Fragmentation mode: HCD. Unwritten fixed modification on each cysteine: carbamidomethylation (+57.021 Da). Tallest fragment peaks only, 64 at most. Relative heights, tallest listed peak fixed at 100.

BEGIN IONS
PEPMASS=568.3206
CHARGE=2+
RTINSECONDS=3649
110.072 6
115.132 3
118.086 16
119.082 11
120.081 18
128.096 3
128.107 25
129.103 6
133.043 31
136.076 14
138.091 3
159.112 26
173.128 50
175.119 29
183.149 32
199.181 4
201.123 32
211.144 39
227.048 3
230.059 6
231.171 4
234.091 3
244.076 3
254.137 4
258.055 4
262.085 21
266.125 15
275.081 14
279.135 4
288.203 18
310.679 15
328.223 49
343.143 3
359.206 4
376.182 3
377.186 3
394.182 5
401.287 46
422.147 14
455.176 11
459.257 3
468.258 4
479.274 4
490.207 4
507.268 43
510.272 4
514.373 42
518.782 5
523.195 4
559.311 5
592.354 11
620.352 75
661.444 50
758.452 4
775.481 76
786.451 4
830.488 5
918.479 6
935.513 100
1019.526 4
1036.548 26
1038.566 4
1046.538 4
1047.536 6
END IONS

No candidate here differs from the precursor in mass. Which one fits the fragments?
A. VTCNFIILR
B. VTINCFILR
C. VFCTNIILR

Choose A, VTCNFIILR.

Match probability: 0.99
Peak assignments: immonium F at 120.08, immonium C(cam) at 133.04, a2 at 173.13, y1 at 175.12, b2 at 201.12, int(TC-CO) at 234.09, int(TC-H2O) at 244.08, int(TC) at 262.09, int(CN) at 275.08, y2 at 288.20, b3-H2O at 343.14, y3 at 401.29, int(CNF) at 422.15, y7++ at 468.26, y8-NH3++ at 510.27, y4 at 514.37, y8++ at 518.78, int(TCNF) at 523.20, parent-H2O++ at 559.31, y5 at 661.44, y6-NH3 at 758.45, y6 at 775.48, y7-NH3 at 918.48, y7 at 935.51, y8-NH3 at 1019.53, y8 at 1036.55